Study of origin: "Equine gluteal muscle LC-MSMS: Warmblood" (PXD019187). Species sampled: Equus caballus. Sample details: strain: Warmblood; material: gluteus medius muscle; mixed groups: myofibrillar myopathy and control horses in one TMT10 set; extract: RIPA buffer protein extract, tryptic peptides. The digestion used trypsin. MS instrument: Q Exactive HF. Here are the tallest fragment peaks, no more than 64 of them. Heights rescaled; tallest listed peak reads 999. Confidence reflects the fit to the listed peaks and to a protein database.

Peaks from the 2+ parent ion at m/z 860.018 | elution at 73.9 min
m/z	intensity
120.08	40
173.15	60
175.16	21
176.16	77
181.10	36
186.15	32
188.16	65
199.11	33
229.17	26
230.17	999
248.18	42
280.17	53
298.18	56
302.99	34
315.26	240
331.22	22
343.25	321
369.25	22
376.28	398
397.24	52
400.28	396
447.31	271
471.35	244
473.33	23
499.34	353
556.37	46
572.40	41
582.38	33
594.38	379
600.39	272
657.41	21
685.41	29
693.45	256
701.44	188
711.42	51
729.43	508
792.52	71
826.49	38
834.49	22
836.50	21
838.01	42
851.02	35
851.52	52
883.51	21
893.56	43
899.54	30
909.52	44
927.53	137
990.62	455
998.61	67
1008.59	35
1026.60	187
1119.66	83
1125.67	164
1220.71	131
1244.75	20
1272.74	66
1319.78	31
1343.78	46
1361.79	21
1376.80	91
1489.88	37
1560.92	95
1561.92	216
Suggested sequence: (tmt)-LGVTEPTVVFAK(tmt)
Posterior probability: 99%
Molecular formula: C75[13C]8H137N15[15N]2O21
Explained intensity: 88%
Taxon: Equus caballus
Order taken from the database: none
Identified fragments: {"F immonium": 120.08, "internal PT-H2O": 181.10, "internal PT": 199.11, "whole tag": 230.17, "internal PTV-H2O": 280.17, "internal PTV": 298.18, "a1": 315.26, "b1": 343.25, "y1": 376.28, "internal PTVV": 397.24, "b2": 400.28, "y2": 447.31, "a3": 471.35, "b3": 499.34, "a4": 572.40, "b4-H2O": 582.38, "y3": 594.38, "b4": 600.39, "y4": 693.45, "a5": 701.44, "b5-H2O": 711.42, "b5": 729.43, "y5": 792.52, "b6": 826.49, "parent-H2O++": 851.02, "parent-H2O++ isotope": 851.52, "y6": 893.56, "a7": 899.54, "b7-H2O": 909.52, "b7": 927.53, "y7": 990.62, "a8": 998.61, "b8-H2O": 1008.59, "b8": 1026.60, "y8": 1119.66, "b9": 1125.67, "y9": 1220.71, "a10": 1244.75, "b10": 1272.74, "y10": 1319.78, "b11": 1343.78, "y11": 1376.80}